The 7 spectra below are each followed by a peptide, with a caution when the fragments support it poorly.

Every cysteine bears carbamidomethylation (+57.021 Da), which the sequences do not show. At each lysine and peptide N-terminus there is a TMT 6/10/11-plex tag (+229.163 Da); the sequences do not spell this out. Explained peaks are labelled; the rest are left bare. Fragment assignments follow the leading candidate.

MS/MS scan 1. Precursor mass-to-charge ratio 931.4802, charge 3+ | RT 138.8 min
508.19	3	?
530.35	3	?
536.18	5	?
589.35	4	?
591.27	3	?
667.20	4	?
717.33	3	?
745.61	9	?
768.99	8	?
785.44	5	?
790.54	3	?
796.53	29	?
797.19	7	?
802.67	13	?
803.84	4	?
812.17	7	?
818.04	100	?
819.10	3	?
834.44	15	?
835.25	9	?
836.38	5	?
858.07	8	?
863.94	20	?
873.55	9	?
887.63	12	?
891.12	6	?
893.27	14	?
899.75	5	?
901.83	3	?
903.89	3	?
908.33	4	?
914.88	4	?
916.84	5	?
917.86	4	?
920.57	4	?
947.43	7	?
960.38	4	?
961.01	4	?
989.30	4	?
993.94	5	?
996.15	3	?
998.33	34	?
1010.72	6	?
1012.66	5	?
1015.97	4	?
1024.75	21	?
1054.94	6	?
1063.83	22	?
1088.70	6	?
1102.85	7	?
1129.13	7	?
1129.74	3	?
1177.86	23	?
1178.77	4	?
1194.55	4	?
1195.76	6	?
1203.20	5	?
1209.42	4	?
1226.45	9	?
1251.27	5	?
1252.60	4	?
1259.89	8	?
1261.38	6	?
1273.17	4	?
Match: unidentified

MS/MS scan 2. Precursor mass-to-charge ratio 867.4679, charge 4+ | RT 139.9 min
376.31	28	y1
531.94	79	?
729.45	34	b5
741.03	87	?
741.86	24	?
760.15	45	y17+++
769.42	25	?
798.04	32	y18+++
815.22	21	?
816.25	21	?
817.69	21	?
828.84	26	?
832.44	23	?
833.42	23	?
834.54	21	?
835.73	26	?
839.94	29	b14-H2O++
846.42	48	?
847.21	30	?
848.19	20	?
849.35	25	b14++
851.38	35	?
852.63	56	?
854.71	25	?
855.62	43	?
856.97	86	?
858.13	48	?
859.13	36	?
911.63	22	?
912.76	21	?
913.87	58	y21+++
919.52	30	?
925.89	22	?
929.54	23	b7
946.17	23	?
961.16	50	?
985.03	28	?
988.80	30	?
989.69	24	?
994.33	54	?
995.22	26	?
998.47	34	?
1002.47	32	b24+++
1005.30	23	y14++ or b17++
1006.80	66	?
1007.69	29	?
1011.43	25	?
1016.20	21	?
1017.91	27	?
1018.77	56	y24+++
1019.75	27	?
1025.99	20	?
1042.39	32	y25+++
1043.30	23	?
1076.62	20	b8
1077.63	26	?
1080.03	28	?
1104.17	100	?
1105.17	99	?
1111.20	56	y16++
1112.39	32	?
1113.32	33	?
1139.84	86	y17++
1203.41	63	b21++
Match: LAAEDVTFIGPDTHAIQAMGDKIESK with a sodium ion in place of a proton (+21.982 Da) (unlocalised) (confidence 90%)

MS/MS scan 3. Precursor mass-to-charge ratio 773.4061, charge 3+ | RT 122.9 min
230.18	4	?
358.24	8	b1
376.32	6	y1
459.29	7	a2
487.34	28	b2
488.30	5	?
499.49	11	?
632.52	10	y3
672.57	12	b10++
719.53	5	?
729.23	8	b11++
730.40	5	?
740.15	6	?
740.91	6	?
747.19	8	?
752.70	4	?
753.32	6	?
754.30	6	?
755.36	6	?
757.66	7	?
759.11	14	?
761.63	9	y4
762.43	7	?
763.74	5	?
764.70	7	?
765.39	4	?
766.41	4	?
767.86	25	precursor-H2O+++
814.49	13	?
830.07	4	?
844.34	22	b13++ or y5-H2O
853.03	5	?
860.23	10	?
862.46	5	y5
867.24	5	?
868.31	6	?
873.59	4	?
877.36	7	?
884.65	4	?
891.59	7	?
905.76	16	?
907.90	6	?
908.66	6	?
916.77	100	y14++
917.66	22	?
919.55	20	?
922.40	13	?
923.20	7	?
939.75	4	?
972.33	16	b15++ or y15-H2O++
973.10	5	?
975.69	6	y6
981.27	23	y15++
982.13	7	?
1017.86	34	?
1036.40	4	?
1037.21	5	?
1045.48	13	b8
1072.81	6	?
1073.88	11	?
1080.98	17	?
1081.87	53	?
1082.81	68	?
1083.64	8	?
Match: QEPGLGFSFELTEQQK, carrying a sodium ion in place of a proton (+21.982 Da) at an undetermined site (confidence 90%)

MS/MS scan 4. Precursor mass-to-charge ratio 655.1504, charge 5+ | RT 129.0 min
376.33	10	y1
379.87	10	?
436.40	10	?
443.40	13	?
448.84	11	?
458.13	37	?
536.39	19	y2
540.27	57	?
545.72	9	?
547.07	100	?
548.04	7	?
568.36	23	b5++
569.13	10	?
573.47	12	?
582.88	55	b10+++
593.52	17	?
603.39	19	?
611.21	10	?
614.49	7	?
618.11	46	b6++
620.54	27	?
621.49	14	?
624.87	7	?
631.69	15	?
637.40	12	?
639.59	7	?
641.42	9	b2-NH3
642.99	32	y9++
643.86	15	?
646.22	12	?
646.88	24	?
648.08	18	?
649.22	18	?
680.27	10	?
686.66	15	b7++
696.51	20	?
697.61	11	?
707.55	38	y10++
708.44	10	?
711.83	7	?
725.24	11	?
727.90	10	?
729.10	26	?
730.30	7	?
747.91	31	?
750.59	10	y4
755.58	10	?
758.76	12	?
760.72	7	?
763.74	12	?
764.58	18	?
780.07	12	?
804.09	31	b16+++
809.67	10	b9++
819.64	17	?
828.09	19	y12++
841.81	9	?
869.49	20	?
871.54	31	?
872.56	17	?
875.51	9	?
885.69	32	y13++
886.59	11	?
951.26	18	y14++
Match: KAYWQVHMDQLEVGNELTLCK with a sodium ion in place of a proton (+21.982 Da) (unlocalised) (confidence 90%)

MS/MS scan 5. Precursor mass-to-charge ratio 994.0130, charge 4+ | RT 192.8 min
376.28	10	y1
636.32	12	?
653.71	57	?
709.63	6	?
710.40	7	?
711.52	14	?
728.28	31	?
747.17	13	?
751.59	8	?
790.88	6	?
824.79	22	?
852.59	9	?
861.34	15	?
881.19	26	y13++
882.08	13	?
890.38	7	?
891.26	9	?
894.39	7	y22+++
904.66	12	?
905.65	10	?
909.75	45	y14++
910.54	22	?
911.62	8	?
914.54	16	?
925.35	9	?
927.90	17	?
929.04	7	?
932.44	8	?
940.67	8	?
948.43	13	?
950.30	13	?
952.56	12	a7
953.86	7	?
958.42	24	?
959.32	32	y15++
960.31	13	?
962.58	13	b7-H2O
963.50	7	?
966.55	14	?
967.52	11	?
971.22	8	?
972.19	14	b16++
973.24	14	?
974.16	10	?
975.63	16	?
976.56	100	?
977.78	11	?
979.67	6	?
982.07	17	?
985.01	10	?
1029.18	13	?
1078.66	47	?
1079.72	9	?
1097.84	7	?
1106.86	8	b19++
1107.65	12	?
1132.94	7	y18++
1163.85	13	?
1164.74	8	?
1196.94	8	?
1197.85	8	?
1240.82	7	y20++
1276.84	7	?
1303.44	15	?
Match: FQSSAVMALQEASEAYLVGLFEDTNLCAIHAK as its M+1 isotope (confidence 75%)

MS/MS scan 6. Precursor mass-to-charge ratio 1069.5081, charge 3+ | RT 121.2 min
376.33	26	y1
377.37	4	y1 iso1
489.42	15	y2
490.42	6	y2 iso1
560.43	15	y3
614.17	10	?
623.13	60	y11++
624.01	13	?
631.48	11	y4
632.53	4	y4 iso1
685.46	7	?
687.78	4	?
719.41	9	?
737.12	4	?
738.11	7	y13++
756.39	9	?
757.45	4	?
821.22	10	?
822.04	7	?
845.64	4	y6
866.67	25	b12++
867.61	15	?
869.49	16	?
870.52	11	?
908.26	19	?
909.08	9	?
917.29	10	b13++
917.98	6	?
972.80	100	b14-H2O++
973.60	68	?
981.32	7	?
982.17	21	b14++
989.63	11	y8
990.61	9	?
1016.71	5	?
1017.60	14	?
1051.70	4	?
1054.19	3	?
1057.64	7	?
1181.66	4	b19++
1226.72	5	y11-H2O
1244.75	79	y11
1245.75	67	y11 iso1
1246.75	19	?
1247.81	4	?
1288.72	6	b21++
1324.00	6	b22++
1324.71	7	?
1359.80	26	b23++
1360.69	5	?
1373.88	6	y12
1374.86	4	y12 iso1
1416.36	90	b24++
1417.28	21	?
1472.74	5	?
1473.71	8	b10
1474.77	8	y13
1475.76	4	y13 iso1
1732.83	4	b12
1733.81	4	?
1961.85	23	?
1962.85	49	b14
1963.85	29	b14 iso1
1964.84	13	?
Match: MTEQ(deam)PMMCAYCVTEPSAGSDVAAIK (confidence 35%) or MTEQPMMCAYCVTEPSAGSDVAAIK as its M+1 isotope (confidence 5%)

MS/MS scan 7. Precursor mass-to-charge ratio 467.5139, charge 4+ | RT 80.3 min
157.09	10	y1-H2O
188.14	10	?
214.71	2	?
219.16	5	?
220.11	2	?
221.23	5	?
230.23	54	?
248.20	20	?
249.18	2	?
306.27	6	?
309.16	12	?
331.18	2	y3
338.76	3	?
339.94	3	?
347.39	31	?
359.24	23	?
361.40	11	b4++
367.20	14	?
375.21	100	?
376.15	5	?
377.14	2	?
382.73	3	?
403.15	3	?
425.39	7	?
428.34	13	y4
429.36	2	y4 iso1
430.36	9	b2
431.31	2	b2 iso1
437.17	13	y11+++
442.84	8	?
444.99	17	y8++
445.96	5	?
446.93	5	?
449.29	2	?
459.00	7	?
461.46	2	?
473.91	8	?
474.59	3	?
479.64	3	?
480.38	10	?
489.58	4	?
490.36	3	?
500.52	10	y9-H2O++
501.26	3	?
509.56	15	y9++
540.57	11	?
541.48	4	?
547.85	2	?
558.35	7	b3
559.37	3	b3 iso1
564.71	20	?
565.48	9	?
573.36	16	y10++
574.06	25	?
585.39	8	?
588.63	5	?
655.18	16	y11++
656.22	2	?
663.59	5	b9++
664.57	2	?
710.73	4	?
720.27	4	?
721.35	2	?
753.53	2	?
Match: LSQYQEPIHLPGVR as its M+1 isotope (confidence 40%) or LSQYQ(deam)EPIHLPGVR (confidence 35%)

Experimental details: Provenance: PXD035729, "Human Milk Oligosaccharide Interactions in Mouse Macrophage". The biological material was derived from Mus musculus. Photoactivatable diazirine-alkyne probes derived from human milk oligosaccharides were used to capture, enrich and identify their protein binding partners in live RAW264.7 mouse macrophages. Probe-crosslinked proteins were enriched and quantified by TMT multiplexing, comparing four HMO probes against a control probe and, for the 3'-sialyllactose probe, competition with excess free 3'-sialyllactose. Live cells incubated with HMO probes (25 µM, 30 min), UV 365 nm crosslinked, lysed; CuAAC with biotin-PEG4-azide, streptavidin enrichment, on-bead trypsin digestion, TMT labeling, pooled; Orbitrap Fusion/Fusion Lumos LC-MS/MS. Recorded for this sample: strain: RAW 264.7; material: macrophage cells; extract: streptavidin enrichment of probe-crosslinked proteins. The proteins were cleaved with trypsin. Peptides were fragmented with CID. The fragment scans are low resolution (about ±0.5 m/z).